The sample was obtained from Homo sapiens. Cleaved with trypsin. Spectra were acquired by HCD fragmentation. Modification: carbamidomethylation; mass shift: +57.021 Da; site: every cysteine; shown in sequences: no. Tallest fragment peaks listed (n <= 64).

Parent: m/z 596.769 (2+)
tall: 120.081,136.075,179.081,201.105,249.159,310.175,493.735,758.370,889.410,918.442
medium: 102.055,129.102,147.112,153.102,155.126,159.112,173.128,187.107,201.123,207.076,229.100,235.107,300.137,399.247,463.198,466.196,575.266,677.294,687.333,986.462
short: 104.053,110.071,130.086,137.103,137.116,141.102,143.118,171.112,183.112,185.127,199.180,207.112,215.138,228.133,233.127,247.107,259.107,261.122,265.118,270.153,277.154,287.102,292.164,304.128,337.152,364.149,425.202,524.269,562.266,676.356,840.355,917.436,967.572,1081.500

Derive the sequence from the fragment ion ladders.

A neutral mass of 1191.523 Da follows from the precursor at m/z 596.769 with charge 2+.

y series, read from the C-terminus, beginning at water plus a proton (19.018):
y1 147.112: +128.094 = K
y2 310.175: +163.063 = Y
y3 425.202: +115.027 = D
y4 524.269: +99.067 = V
y5 687.333: +163.064 = Y
y6 758.370: +71.037 = A
y7 889.410: +131.040 = M
y8 986.462: +97.052 = P
Last y -> MH+ (whole peptide): 206.07 = Y with the terminal +43.01

b ions read from the N-terminal end; the starting point is a proton (1.007):
b1 207.076: +206.069 = Y with the terminal +43.01
b2 304.128: +97.052 = P

Spectrum assigned to [+43.0058]-YPMAYVDYK (calc. 1191.527 Da).

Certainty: firm
Interpreted peaks: 136.075 is Imm-Y | 493.735 is y8(2+) | 310.175 is y2 | 889.410 is y7 | 758.370 is y6 | 179.081 is a1 | 201.105 is int PM-CO | 986.462 is y8 | 229.100 is int PM | 677.294 is int PMAYVD | 129.102 is y1-H2O | 147.112 is y1 | 687.333 is y5 | 300.137 is int PMA | 207.076 is b1 | 235.107 is int AY | 463.198 is int PMAY | 425.202 is y3 | 130.086 is y1-NH3 | 104.053 is Imm-M | 524.269 is y4 | 304.128 is b2 | 207.112 is int AY-CO | 562.266 is int PMAYV | 292.164 is y2-H2O